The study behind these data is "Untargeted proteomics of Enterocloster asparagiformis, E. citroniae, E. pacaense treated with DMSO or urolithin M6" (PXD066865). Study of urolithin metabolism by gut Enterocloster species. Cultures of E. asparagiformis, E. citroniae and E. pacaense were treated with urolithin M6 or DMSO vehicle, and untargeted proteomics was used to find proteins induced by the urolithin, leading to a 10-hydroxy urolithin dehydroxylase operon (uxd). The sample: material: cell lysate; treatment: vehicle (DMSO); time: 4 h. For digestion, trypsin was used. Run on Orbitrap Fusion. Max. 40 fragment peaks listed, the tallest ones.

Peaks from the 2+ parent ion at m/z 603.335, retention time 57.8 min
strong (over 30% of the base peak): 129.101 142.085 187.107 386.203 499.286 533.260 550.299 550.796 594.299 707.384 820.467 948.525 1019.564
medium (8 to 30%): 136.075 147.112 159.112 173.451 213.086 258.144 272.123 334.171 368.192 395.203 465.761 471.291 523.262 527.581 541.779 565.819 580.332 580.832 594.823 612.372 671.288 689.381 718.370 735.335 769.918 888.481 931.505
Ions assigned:
mz,ion
395.203,y3 +YGR
523.262,y4 +Q
594.299,y5 +A
707.384,y6 +I
820.467,y7 +I
948.525,y8 +Q
1019.564,y9 +A
258.144,b2 +K(+58.01)A
386.203,b3 +Q
499.286,b4 +I
612.372,b5 +I
931.505,y8-NH3
368.192,b3-H2O
159.112,a1
471.291,a4
594.823,p-NH3(2+)
136.075,Imm-Y
Top candidate: K(+58.01)AQIIAQYGR - likely